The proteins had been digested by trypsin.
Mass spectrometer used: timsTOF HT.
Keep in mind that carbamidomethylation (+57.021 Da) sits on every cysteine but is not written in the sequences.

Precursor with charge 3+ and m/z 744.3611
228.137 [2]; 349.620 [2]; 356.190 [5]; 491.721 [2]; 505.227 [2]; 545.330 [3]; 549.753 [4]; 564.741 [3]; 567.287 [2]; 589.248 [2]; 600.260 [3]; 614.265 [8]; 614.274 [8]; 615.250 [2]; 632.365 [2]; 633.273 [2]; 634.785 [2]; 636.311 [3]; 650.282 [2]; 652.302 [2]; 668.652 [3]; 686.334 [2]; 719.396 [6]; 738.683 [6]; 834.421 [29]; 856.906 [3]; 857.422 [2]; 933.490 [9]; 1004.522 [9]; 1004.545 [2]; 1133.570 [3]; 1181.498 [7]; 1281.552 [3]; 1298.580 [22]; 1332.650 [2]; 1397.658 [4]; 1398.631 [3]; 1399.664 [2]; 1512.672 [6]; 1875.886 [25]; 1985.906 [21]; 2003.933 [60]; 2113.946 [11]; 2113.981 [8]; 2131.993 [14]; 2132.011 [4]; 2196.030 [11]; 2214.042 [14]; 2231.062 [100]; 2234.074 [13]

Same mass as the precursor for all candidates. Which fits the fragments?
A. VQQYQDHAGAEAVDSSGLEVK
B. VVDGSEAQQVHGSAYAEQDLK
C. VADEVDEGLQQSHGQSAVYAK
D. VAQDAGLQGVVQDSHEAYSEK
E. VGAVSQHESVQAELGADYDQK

Option A: VQQYQDHAGAEAVDSSGLEVK.

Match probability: 99%
Assignments: 228.137 [b2], 356.190 [b3], 505.227 [b9-H2O(2+)], 545.330 [y5], 549.753 [b10(2+)], 567.287 [y11(2+)], 614.274 [b11(2+)], 632.365 [y6], 668.652 [y19(3+)], 719.396 [y7], 738.683 [precursor-NH3(3+)], 834.421 [y8], 856.906 [y17(2+)], 933.490 [y9], 1004.522 [y10], 1133.570 [y11], 1281.552 [b12-NH3], 1298.580 [b12], 1332.650 [y14], 1397.658 [b13], 1512.672 [b14], 1875.886 [y18], 1985.906 [b19], 2003.933 [y19], 2113.981 [y20-H2O], 2131.993 [y20], 2231.062 [precursor]